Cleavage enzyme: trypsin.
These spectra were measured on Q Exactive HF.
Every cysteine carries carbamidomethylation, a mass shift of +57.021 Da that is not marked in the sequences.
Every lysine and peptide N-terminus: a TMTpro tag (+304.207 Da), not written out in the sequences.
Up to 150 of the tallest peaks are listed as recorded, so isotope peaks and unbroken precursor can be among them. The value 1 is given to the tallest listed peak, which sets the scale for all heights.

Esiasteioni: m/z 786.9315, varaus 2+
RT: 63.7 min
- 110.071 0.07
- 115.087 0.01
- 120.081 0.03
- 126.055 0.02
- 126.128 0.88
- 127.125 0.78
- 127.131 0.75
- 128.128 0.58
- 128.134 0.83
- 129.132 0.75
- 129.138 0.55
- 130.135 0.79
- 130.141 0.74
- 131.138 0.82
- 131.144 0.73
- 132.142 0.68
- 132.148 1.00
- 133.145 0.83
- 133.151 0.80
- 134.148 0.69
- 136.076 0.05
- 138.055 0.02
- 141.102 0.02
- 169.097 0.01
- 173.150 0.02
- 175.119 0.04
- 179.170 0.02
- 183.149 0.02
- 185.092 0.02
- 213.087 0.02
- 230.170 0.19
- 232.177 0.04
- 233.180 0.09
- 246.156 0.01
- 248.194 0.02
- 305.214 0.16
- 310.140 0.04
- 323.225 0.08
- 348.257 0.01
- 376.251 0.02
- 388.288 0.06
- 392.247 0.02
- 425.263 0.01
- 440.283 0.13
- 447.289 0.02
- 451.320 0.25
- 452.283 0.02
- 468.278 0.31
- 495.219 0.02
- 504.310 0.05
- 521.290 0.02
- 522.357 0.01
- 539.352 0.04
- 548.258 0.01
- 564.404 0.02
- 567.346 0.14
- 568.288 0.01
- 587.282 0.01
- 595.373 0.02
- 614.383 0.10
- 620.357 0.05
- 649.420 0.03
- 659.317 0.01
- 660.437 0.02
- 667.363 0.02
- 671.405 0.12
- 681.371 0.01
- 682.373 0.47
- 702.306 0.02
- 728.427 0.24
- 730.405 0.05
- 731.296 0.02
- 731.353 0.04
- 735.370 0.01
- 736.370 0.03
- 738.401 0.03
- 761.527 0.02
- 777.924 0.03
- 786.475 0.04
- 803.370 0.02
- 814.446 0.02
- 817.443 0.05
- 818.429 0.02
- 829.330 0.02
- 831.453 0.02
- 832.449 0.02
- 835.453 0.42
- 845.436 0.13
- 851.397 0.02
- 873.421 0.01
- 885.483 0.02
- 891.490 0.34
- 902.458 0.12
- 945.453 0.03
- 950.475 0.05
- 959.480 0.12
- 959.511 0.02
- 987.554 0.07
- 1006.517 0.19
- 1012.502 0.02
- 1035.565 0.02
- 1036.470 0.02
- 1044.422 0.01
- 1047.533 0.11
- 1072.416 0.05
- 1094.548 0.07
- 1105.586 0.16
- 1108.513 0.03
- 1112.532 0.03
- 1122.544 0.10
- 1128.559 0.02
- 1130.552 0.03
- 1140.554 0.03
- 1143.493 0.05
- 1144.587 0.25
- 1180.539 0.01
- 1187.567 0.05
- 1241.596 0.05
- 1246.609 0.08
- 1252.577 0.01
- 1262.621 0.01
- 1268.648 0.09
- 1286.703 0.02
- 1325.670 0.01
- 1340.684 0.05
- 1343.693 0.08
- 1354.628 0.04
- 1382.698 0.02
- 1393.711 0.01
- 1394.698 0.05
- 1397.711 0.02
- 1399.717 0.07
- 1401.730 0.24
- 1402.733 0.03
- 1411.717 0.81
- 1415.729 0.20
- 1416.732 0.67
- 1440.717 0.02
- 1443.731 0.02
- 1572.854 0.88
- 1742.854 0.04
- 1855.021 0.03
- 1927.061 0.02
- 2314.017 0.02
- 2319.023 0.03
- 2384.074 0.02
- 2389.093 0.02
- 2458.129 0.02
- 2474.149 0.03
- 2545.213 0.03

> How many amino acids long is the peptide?
8 residues.

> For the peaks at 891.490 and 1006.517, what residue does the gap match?
The match is aspartate (D): gap 115.027, residue mass 115.027.

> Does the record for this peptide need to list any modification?
None.

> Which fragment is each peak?
451.320 y1 +K; 614.383 y2 +Y; 671.405 y3 +G; 728.427 y4 +G; 891.490 y5 +Y; 1006.517 y6 +D; 1105.586 y7 +V; 468.278 b1 +Y; 567.346 b2 +V; 682.373 b3 +D; 845.436 b4 +Y; 902.458 b5 +G; 959.480 b6 +G; 1122.544 b7 +Y; 440.283 a1; 539.352 a2; 817.443 a4; 1094.548 a7; 777.924 p-H2O++; 1572.854 p; 136.076 imm(Y); 305.214 cleaved tag; 126.128 reporter; 127.125 reporter; 127.131 reporter; 128.128 reporter; 128.134 reporter; 129.132 reporter; 129.138 reporter; 130.135 reporter; 130.141 reporter; 131.138 reporter; 131.144 reporter; 132.142 reporter; 132.148 reporter; 133.145 reporter; 133.151 reporter; 134.148 reporter

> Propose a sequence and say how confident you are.
YVDYGGYK
Confidence: confident